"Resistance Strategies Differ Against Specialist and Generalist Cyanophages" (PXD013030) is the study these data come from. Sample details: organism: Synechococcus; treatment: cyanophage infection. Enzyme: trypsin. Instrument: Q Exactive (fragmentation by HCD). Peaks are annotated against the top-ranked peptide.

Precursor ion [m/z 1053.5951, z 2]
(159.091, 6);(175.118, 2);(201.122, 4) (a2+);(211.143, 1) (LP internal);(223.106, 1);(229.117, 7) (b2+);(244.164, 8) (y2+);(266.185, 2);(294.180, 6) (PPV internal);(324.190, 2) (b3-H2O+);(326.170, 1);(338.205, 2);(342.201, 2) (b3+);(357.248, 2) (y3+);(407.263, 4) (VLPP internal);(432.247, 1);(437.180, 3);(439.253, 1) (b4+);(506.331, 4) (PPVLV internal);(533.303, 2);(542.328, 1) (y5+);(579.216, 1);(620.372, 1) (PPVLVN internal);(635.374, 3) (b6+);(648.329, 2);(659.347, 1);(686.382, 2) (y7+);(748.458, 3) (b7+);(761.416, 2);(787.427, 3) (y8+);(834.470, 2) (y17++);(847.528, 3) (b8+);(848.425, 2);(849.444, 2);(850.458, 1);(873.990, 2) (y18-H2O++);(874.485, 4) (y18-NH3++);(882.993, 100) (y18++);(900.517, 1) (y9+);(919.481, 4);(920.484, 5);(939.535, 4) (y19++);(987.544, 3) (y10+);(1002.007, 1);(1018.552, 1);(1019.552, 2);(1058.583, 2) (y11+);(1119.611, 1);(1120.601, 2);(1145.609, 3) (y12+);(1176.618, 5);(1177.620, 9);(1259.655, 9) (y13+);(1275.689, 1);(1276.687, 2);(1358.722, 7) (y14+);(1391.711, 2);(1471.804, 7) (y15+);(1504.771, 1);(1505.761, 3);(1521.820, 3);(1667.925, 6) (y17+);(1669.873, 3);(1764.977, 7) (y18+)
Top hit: EVLPPVLVNSASLTGSGQLPK, 99%
Calculated mass: 2105.1732 Da; Precursor mass error: +1.2 ppm; Intensity explained: 74%; Backbone bonds with an ion: 15 of 20; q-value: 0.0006; Measured neutral mass: 2105.176 Da; Order taken from the database: E1-V2, P5-V6, G15-S16, G17-Q18, P20-K21